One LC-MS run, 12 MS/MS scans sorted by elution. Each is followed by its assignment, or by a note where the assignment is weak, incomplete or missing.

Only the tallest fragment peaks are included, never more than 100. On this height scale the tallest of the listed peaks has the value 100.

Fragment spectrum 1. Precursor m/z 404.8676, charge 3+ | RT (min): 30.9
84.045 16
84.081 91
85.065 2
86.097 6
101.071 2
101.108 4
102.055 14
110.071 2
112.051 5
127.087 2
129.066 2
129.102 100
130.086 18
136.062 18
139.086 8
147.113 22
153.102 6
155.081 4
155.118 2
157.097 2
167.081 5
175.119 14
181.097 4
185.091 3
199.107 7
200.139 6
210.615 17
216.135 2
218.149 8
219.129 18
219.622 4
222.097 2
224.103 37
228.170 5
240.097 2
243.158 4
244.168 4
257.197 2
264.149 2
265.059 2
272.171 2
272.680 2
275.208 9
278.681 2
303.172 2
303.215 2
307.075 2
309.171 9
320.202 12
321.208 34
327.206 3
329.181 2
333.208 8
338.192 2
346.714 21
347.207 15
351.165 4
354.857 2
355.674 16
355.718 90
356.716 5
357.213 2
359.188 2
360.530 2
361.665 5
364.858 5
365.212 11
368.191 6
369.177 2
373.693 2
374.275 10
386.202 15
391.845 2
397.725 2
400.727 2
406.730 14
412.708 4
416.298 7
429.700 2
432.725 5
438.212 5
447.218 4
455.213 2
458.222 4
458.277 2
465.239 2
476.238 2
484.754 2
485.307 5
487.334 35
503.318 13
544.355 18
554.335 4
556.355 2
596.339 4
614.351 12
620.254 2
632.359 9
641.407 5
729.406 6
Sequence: KSST[Phospho]PEEVKK (confidence 95%)
Modified residues: phosphorylation on T4 | Monoisotopic mass: 1211.5799 Da | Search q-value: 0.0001
Peak identities: 147.113: y1; 275.208: y2; 374.275: y3; 503.318: y4; 632.359: y5; 729.406: y6; 365.212: y6^2+; 216.135: b2; 129.102: y1-H2O; 130.086: y1-NH3; 257.197: y2-H2O; 485.307: y4-H2O; 243.158: y4-H2O^2+; 614.351: y5-H2O; 406.730: y7-H3PO4^2+; 199.107: b2-NH3; 386.202: b4-H3PO4; 484.754: b9-H3PO4^2+; 101.108: a1; 84.045: immonium E-H2O; 84.081: immonium K-NH3; 102.055: immonium E

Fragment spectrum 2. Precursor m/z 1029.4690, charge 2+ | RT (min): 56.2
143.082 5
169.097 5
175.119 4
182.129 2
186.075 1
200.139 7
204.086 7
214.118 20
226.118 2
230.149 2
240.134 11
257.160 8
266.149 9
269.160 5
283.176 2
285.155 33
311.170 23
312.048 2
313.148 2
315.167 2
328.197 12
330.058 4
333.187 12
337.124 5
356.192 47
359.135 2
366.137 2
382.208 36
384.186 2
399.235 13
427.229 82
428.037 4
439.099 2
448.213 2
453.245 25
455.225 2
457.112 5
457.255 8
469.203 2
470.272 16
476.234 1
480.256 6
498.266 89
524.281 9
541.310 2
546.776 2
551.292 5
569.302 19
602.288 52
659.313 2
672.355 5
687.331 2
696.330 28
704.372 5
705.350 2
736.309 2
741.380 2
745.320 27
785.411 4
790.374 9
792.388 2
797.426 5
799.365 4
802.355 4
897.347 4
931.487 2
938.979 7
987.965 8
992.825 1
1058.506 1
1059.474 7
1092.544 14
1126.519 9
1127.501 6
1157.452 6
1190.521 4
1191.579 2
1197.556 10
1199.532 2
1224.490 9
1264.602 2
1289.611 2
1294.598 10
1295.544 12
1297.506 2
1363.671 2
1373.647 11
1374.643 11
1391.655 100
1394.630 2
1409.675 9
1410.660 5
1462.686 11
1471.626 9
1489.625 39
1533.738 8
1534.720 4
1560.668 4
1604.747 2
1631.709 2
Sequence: AAAAAAAAPPAPTEGAS[Phospho]PGDSAR (confidence 99%)
Modified residues: phosphorylation on S17 | Monoisotopic mass: 2056.9215 Da | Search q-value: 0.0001
Peak identities: 175.119: y1; 333.187: y3; 448.213: y4; 602.288: y6; 897.347: y9; 1224.490: y12; 1489.625: y15; 745.320: y15^2+; 1560.668: y16; 1631.709: y17; 143.082: b2; 214.118: b3; 285.155: b4; 356.192: b5; 427.229: b6; 498.266: b7; 569.302: b8; 931.487: b12; 799.365: y9-H3PO4; 1126.519: y12-H3PO4; 1197.556: y13-H3PO4; 1294.598: y14-H3PO4; 1391.655: y15-H3PO4; 1471.626: y15-H2O; 696.330: y15-H3PO4^2+; 736.309: y15-H2O^2+; 1462.686: y16-H3PO4; 1533.738: y17-H3PO4; 1604.747: y18-H3PO4; 480.256: b7-H2O; 551.292: b8-H2O; 257.160: a4; 328.197: a5; 399.235: a6; 470.272: a7; 541.310: a8; 169.097: internal AP; 240.134: internal AAP; 266.149: internal APP; 311.170: internal AAAP

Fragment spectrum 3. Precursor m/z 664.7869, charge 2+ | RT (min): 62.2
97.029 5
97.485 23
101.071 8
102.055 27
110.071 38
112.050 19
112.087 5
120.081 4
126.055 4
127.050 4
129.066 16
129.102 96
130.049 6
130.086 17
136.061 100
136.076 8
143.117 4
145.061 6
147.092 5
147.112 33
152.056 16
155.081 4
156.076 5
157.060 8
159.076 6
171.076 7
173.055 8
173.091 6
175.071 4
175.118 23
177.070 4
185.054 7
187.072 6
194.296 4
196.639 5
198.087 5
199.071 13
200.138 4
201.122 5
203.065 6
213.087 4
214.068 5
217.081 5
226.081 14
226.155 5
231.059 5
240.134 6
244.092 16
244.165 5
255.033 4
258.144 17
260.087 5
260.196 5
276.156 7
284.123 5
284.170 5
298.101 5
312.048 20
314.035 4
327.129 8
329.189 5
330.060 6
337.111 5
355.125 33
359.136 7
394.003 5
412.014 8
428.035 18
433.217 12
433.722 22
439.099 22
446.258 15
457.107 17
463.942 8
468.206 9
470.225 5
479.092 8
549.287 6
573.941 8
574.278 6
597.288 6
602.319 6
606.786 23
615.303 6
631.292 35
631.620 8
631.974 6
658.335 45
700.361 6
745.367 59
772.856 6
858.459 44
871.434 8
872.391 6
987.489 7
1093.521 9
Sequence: SS[Phospho]SELSPDAVEK (confidence 45%) or S[Phospho]SSELSPDAVEK (confidence 35%) or SSS[Phospho]ELSPDAVEK (confidence 15%)
Too few site-determining ions to place the modification firmly.
Peak identities (first sequence): 147.112: y1; 276.156: y2; 446.258: y4; 658.335: y6; 745.367: y7; 858.459: y8; 987.489: y9; 255.033: b2; 129.102: y1-H2O; 130.086: y1-NH3; 258.144: y2-H2O; 157.060: b2-H3PO4; 244.092: b3-H3PO4; 284.123: internal PDA; 102.055: immonium E

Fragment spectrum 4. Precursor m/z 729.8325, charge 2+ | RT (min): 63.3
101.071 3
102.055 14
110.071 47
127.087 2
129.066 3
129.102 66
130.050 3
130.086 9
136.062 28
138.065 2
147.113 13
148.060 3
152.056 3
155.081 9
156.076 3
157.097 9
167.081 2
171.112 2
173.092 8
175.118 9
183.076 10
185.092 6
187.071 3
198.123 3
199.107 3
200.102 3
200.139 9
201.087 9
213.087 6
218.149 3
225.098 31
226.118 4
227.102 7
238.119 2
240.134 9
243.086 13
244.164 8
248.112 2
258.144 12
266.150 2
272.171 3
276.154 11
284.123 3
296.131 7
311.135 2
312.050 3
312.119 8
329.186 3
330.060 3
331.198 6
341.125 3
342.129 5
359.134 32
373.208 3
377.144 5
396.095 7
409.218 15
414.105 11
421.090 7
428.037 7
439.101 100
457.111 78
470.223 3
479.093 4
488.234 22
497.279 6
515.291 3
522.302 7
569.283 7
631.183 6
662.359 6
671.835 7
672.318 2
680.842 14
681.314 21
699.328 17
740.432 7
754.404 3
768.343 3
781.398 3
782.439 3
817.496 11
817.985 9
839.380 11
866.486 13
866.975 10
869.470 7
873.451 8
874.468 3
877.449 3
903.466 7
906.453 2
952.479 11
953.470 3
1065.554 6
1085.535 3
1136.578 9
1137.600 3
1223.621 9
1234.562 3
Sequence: HSAILAS[Phospho]PNPDEK (confidence 99%)
Modified residues: phosphorylation on S7 | Monoisotopic mass: 1457.6552 Da | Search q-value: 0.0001
Peak identities: 147.113: y1; 276.154: y2; 488.234: y4; 699.328: y6; 1234.562: y11; 225.098: b2; 296.131: b3; 409.218: b4; 522.302: b5; 129.102: y1-H2O; 130.086: y1-NH3; 258.144: y2-H2O; 470.223: y4-H2O; 681.314: y6-H2O; 768.343: y7-H3PO4; 952.479: y9-H3PO4; 1065.554: y10-H3PO4; 1223.621: y12-H3PO4; 662.359: b7-H3PO4; 839.380: b8-H2O; 873.451: b9-H3PO4; 1085.535: b11-H3PO4; 680.842: p-H3PO4^2+; 342.129: internal PDE; 102.055: immonium E; 110.071: immonium H

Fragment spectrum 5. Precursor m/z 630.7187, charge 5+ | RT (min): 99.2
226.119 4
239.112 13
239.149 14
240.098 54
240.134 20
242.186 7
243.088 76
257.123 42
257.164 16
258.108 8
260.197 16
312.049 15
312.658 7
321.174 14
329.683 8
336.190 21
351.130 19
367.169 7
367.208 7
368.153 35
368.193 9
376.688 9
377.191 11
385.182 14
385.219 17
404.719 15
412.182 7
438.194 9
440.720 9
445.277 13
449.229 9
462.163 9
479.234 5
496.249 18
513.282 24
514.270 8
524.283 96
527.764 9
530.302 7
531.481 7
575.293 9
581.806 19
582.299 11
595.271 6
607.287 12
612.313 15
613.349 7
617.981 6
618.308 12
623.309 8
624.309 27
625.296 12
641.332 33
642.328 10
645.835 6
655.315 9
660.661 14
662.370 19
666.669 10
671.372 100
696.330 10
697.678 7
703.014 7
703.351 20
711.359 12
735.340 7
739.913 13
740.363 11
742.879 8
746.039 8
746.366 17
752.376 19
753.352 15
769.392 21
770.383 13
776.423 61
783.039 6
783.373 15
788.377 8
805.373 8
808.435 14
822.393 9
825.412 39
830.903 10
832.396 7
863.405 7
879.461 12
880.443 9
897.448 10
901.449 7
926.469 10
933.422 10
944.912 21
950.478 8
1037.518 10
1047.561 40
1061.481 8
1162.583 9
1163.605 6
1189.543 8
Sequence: KQQQQQQQQQQQQGHKDPAAHPEGQLK (confidence 99%)
Modified residues: none | Monoisotopic mass: 3148.5511 Da | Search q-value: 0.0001
Peak identities: 260.197: y2; 445.277: y4; 671.372: y6; 336.190: y6^2+; 808.435: y7; 404.719: y7^2+; 879.461: y8; 1047.561: y10; 524.283: y10^2+; 1162.583: y11; 581.806: y11^2+; 645.835: y12^2+; 742.879: y14^2+; 257.164: b2; 385.219: b3; 513.282: b4; 641.332: b5; 321.174: b5^2+; 769.392: b6; 897.448: b7; 449.229: b7^2+; 242.186: y2-H2O; 926.469: y17-NH3^2+; 239.149: b2-H2O; 240.134: b2-NH3; 367.208: b3-H2O; 368.193: b3-NH3; 496.249: b4-NH3; 624.309: b5-NH3; 312.658: b5-NH3^2+; 752.376: b6-NH3; 376.688: b6-NH3^2+; 880.443: b7-NH3; 440.720: b7-NH3^2+; 696.330: b11-H2O^2+; 257.123: internal QQ; 377.191: internal PAAH; 385.182: internal QQQ; 412.182: internal PEGQ

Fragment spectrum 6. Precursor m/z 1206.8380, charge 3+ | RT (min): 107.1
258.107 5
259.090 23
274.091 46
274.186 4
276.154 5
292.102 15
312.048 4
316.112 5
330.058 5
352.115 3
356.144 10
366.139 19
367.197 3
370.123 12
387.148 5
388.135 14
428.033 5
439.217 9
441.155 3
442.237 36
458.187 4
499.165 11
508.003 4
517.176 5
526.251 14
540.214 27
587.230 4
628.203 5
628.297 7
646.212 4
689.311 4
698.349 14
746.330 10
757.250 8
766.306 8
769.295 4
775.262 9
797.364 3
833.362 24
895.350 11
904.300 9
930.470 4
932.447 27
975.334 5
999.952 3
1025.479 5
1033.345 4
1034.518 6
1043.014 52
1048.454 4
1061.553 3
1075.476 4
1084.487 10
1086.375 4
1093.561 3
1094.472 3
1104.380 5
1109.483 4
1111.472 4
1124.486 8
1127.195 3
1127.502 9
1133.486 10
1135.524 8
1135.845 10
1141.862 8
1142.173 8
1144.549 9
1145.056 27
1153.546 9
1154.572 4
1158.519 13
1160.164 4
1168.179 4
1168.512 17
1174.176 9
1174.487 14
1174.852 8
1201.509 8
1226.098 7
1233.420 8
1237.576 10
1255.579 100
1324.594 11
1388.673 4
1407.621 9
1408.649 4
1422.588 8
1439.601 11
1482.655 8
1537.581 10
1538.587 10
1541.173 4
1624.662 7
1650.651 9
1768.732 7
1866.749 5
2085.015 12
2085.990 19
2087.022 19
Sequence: TTRT[Phospho]PEEGGYSYDISEKTTS[Phospho]PPEVSGYSYEK (confidence 65%) or T[Phospho]TRTPEEGGYSYDISEKTTS[Phospho]PPEVSGYSYEK (confidence 20%) or TT[Phospho]RTPEEGGYSYDISEKTTS[Phospho]PPEVSGYSYEK (confidence 15%)
Too few site-determining ions to place the modification firmly.
Peak identities (first sequence): 276.154: y2; 439.217: y3; 526.251: y4; 689.311: y5; 746.330: y6; 833.362: y7; 932.447: y8; 1158.519: y10; 1255.579: y11; 628.297: y11^2+; 1422.588: y12; 1624.662: y14; 540.214: b4; 766.306: b6; 895.350: b7; 1537.581: b13; 769.295: b13^2+; 1650.651: b14; 1866.749: b16; 1048.454: b18^2+; 1237.576: y11-H2O; 442.237: b4-H3PO4; 797.364: b7-H3PO4; 1324.594: b12-H3PO4; 1439.601: b13-H3PO4; 1768.732: b16-H3PO4; 1133.486: b20-H3PO4^2+; 1174.176: p-H3PO4^3+; 316.112: internal EEG; 356.144: internal PEE; 1538.587: b13 isotope

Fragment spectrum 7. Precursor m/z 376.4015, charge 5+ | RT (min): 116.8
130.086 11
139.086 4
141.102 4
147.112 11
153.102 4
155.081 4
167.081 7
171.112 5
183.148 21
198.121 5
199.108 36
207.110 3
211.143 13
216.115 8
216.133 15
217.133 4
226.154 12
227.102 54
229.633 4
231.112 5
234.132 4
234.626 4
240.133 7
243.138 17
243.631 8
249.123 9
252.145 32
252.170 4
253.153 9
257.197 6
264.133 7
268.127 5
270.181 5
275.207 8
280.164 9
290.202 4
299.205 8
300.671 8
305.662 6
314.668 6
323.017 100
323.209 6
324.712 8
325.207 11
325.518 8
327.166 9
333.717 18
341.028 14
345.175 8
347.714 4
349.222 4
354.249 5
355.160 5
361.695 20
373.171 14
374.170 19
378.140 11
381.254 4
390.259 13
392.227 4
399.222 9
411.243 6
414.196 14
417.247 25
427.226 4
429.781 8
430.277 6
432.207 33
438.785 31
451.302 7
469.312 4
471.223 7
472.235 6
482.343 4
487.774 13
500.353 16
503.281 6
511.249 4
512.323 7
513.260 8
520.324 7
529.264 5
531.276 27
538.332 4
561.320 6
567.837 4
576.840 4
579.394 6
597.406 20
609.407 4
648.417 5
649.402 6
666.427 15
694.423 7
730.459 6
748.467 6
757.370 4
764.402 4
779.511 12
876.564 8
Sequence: ELTSIC[Carbamidomethyl]SPIIS[Phospho]KPKPK (confidence 65%) or ELTSIC[Carbamidomethyl]SIPIS[Phospho]KPKPK (confidence 20%)
These differ by one swap of neighbours.
Peak identities (first sequence): 147.112: y1; 469.312: y4; 597.406: y5; 299.205: y5^2+; 764.402: y6; 392.227: y10^3+; 130.086: y1-NH3; 226.154: y2-H2O; 354.249: y3-H2O; 451.302: y4-H2O; 666.427: y6-H3PO4; 333.717: y6-H3PO4^2+; 779.511: y7-H3PO4; 390.259: y7-H3PO4^2+

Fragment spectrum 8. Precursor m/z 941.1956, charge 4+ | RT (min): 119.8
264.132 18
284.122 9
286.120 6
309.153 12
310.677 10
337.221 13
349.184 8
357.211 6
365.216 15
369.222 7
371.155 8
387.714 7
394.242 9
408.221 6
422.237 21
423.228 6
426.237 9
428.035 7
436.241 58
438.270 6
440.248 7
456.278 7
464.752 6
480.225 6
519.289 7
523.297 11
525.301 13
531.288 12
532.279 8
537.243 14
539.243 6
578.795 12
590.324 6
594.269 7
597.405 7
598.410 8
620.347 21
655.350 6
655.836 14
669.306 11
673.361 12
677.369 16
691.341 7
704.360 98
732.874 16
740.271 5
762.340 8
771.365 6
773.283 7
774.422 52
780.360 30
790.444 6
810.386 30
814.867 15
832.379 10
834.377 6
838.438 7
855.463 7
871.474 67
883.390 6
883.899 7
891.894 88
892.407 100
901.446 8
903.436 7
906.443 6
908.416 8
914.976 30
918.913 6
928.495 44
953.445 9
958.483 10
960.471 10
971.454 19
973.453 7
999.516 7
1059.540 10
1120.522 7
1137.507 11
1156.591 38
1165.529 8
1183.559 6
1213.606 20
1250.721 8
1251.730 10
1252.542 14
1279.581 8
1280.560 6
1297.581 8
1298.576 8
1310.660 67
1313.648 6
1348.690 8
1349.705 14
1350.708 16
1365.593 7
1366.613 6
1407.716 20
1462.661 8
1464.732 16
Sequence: EKVVS[Phospho]PPAT[Phospho]PDNPADSPAPGPLGPPGPMGPPGPPGPPR (confidence 85%) or EKVVS[Phospho]PPATPDNPADS[Phospho]PAPGPLGPPGPMGPPGPPGPPR (confidence 10%)
Too few site-determining ions to place the modification firmly.
Modified residues: phosphorylation on S5 and phosphorylation on T9 | Monoisotopic mass: 3760.7362 Da
Peak identities (first sequence): 369.222: y3; 523.297: y5; 620.347: y6; 310.677: y6^2+; 677.369: y7; 774.422: y8; 387.714: y8^2+; 871.474: y9; 436.241: y9^2+; 928.495: y10; 464.752: y10^2+; 1059.540: y11; 1156.591: y12; 578.795: y12^2+; 1213.606: y13; 1310.660: y14; 655.836: y14^2+; 1407.716: y15; 704.360: y15^2+; 1464.732: y16; 732.874: y16^2+; 914.976: y20^2+; 357.211: b3; 456.278: b4; 438.270: b4-H2O; 525.301: b5-H3PO4; 790.444: b8-H3PO4; 971.454: b9-H3PO4; 1297.581: b12-H3PO4; 284.122: internal PAD; 286.120: internal GPM; 309.153: internal GPPG; 349.184: internal PPGP; 365.216: internal PGPL; 371.155: internal PADS; 422.237: internal PGPLG; 480.225: internal PPGPM; 519.289: internal PGPLGP; 537.243: internal PPGPMG; 539.243: internal PADSPA; 1298.576: b12-H3PO4 isotope

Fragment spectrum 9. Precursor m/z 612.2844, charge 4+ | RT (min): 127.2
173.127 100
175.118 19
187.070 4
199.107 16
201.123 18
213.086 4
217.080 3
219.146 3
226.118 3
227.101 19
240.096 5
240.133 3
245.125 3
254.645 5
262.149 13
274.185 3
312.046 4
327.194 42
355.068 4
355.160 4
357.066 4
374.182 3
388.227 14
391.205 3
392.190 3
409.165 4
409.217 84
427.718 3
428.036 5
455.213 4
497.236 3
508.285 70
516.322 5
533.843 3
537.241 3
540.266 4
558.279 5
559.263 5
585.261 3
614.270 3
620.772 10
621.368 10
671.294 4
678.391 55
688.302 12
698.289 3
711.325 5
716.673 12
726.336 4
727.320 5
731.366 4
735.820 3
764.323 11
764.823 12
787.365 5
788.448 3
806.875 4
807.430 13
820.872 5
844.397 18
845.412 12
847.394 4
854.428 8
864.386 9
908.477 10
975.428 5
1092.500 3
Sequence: SLPELDRDKS[Phospho]DSDTEGLVFSR (confidence 50%) or SLPELDRDKSDS[Phospho]DTEGLVFSR (confidence 45%)
Too few site-determining ions to place the modification firmly.
Peak identities (first sequence): 175.118: y1; 262.149: y2; 409.217: y3; 508.285: y4; 254.645: y4^2+; 621.368: y5; 678.391: y6; 807.430: y7; 908.477: y8; 201.123: b2; 245.125: y2-NH3; 391.205: y3-H2O; 392.190: y3-NH3; 455.213: b8-NH3^2+; 864.386: b16-H3PO4^2+; 173.127: a2; 187.070: internal EG; 199.107: internal PE-CO; 217.080: internal DT; 227.101: internal PE; 726.336: internal PELDRD

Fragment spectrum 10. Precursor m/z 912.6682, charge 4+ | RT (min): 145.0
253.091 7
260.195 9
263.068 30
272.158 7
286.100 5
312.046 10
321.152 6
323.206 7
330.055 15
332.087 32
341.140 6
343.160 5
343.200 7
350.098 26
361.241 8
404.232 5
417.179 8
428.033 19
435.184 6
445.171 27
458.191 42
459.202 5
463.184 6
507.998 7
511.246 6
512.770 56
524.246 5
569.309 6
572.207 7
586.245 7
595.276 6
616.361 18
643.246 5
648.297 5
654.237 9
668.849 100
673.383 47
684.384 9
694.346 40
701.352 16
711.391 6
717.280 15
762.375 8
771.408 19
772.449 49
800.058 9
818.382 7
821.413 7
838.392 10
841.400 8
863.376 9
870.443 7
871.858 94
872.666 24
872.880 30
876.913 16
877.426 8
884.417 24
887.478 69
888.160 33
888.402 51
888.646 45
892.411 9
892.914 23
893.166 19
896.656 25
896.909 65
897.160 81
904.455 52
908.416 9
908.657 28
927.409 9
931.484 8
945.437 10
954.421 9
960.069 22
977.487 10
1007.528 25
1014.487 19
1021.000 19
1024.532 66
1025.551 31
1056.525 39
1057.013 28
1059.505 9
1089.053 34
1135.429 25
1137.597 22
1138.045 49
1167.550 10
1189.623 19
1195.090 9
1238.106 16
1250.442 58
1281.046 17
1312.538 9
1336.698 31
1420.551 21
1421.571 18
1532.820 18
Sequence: RGEDAGMSSEDDGLPRS[Phospho]PPEM[Oxidation]SLLHDVGPGTTIK (confidence 90%)
Modified residues: phosphorylation on S17 and oxidation on M21 | Monoisotopic mass: 3646.6281 Da | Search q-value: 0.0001
Peak identities: 260.195: y2; 361.241: y3; 616.361: y6; 673.383: y7; 772.449: y8; 887.478: y9; 1024.532: y10; 512.770: y10^2+; 569.309: y11^2+; 904.455: y17^2+; 800.058: y22^3+; 838.392: y23^3+; 458.191: b4; 586.245: b6; 1135.429: b11; 1250.442: b12; 654.237: b13^2+; 1420.551: b14; 1312.538: b24^2+; 870.443: y9-NH3; 1057.013: y19-H2O^2+; 871.858: b17-H3PO4^2+; 888.160: p-H3PO4^4+; 896.656: p-CH4SO^4+; 896.909: p-CH4SO^4+ isotope; 897.160: p-CH4SO^4+ 2nd isotope

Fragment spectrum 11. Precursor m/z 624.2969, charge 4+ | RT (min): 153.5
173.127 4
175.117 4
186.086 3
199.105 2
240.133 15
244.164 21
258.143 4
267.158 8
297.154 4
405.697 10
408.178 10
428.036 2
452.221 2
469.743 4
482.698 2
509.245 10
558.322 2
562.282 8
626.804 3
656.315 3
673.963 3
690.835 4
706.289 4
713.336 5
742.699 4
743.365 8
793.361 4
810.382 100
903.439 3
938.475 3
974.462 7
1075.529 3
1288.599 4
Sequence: GLSLSRFS[Phospho]WGAEGQKPGFGYGGR (confidence 50%) or GLSLS[Phospho]RFSWGAEGQKPGFGYGGR (confidence 40%) or GLS[Phospho]LSRFSWGAEGQKPGFGYGGR (confidence 5%)
Too few site-determining ions to place the modification firmly.
Peak identities (first sequence): 175.117: y1; 452.221: y4; 509.245: y5; 656.315: y6; 713.336: y7; 810.382: y8; 405.697: y8^2+; 938.475: y9; 469.743: y9^2+; 562.282: y11^2+; 626.804: y12^2+; 690.835: y14^2+; 258.143: b3; 793.361: y8-NH3; 240.133: b3-H2O; 706.289: b13-NH3^2+; 186.086: internal GQ

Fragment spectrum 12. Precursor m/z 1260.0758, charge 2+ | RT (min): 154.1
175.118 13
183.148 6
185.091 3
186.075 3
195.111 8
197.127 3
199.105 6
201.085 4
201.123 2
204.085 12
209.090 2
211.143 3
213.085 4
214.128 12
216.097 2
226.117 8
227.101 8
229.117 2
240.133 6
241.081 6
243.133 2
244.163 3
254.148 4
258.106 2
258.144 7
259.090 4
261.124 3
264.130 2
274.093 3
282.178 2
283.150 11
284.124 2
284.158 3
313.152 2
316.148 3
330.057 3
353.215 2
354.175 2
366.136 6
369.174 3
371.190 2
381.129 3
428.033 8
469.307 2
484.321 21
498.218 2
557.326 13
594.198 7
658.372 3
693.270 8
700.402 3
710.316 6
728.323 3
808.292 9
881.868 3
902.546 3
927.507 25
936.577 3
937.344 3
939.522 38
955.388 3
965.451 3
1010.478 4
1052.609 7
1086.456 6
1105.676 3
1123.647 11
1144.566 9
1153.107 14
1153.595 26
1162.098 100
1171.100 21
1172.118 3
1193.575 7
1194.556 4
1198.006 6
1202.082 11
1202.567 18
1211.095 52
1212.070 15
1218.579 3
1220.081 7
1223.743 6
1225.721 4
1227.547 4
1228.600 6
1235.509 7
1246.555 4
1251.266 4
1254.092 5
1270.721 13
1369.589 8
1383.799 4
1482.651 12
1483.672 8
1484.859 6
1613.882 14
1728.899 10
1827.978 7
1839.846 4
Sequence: RGS[Phospho]SGS[Phospho]VDETLFALPAASEPVIR (confidence 50%) or RGS[Phospho]S[Phospho]GSVDETLFALPAASEPVIR (confidence 35%)
Too few site-determining ions to place the modification firmly.
Peak identities (first sequence): 175.118: y1; 484.321: y4; 700.402: y6; 939.522: y9; 1052.609: y10; 1123.647: y11; 1270.721: y12; 1383.799: y13; 1484.859: y14; 1613.882: y15; 1728.899: y16; 1827.978: y17; 214.128: b2; 381.129: b3; 283.150: b3-H3PO4; 594.198: b6-H3PO4; 693.270: b7-H3PO4; 808.292: b8-H3PO4; 937.344: b9-H3PO4; 1369.589: b13-H3PO4; 1482.651: b14-H3PO4; 1211.095: p-H3PO4^2+; 240.133: internal PAA; 282.178: internal ALP; 353.215: internal ALPA

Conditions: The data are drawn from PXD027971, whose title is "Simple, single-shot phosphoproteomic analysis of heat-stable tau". The study covers Macaca mulatta and Rattus norvegicus. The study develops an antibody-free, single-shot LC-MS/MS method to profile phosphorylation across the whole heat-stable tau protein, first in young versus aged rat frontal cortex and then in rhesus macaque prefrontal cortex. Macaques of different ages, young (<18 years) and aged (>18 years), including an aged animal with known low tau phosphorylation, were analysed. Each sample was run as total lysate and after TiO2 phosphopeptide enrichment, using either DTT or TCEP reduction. Sample conditions: material: dorsolateral prefrontal cortex; time: 28.6 years of age; age group: aged; extract: heat-stable fraction, TiO2 phosphopeptide enrichment. Digest: trypsin. Instrument = Q Exactive.